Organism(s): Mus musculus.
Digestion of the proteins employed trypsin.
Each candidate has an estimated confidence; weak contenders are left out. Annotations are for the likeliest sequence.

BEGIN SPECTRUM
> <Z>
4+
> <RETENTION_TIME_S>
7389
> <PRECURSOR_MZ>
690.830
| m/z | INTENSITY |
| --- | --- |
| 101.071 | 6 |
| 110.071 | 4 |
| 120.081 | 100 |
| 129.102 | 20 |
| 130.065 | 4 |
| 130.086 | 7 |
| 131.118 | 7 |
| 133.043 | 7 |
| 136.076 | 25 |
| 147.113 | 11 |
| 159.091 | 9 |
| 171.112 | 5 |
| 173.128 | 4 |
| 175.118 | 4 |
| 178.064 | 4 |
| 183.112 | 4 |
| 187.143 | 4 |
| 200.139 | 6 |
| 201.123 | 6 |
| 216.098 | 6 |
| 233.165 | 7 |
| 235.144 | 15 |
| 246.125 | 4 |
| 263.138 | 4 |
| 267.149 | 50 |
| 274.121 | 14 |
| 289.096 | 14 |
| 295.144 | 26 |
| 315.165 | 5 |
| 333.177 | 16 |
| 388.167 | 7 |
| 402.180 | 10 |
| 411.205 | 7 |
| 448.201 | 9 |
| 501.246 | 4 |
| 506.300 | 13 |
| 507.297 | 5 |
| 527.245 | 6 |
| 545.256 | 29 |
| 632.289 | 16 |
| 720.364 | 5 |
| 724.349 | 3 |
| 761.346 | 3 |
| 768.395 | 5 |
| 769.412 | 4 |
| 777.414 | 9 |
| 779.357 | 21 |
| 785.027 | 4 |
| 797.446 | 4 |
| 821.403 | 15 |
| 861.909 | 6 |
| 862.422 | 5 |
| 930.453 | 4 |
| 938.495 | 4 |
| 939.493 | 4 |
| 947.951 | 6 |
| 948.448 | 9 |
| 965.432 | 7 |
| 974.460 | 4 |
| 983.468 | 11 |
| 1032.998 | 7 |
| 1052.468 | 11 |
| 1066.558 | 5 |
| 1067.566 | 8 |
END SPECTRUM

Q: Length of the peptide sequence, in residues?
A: Peptide length = 24 residues.

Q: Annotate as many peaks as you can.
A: 147.113 (y1 +K) | 333.177 (y3 +GE) | 448.201 (y4 +N[+0.9840]) | 545.256 (y5 +P) | 632.289 (y6 +S) | 779.357 (y7 +F) | 965.432 (y8 +W) | 1052.468 (y9 +S) | 947.951 (y17++) | 983.468 (y18++ +A) | 1032.998 (y19++ +V) | 785.027 (y21+++ +C[+57.0215]Q) | 295.144 (b2 +FF) | 129.102 (y1-H2O) | 130.086 (y1-NH3) | 315.165 (y3-H2O) | 527.245 (y5-H2O) | 761.346 (y7-H2O) | 974.460 (y18-H2O++) | 267.149 (a2) | 171.112 (internal VA) | 173.128 (internal IS-CO) | 183.112 (internal IS-H2O) | 200.139 (internal AK) | 201.123 (internal IS) | 246.125 (internal LC[+57.0215]-CO) | 274.121 (internal LC[+57.0215]) | 289.096 (internal C[+57.0215]Q) | 388.167 (internal C[+57.0215]QV) | 402.180 (internal LC[+57.0215]Q) | 501.246 (internal LC[+57.0215]QV) | 101.071 (immonium Q) | 120.081 (immonium F) | 133.043 (immonium C(cam)) | 159.091 (immonium W) | 948.448 (y17++ iso1)

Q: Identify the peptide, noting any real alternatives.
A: FFLC[+57.0215]QVAGDAKDKDISWFSPN[+0.9840]GEK - 0.99

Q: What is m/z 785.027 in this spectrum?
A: Peak at m/z 785.027, assigned y21+++: the last 21 residues (CQVAGDAKDKDISWFSPNGEK), charge 3+.

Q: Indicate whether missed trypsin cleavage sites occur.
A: 2; cleavage was missed after K11 and K13.

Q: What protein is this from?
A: Neural cell adhesion molecule 1 (Ncam1, P13595), residues 38 to 61.

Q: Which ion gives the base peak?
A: Peak m/z 120.081 -> immonium F: the immonium ion of phenylalanine.